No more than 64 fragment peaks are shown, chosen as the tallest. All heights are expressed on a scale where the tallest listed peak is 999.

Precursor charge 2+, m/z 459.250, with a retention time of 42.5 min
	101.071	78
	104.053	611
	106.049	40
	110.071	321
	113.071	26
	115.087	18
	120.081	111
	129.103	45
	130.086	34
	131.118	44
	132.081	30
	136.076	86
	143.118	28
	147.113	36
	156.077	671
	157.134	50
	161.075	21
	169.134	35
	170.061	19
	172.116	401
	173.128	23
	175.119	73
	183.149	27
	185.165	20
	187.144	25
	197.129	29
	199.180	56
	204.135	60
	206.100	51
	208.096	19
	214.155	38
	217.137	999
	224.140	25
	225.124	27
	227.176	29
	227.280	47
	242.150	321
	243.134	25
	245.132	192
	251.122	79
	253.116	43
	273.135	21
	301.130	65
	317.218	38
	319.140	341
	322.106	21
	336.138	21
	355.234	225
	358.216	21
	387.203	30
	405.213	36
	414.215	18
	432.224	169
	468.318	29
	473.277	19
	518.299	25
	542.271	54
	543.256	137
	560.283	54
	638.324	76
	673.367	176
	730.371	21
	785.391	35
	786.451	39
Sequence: MLLQLYH
Confidence: 99%
Calculated mass: 916.4841 Da
Ion assignments:
156.077 → y1
319.140 → y2
432.224 → y3
560.283 → y4
673.367 → y5
786.451 → y6
245.132 → b2
358.216 → b3
301.130 → y2-H2O
414.215 → y3-H2O
542.271 → y4-H2O
543.256 → y4-NH3
217.137 → a2
199.180 → internal LL-CO
214.155 → internal LQ-CO
227.176 → internal LL
242.150 → internal LQ
355.234 → internal LLQ
405.213 → internal QLY
468.318 → internal LLQL
518.299 → internal LQLY
101.071 → Imm-Q
104.053 → Imm-M
110.071 → Imm-H
136.076 → Imm-Y

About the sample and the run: The protease here was trypsin. Fragmentation | HCD.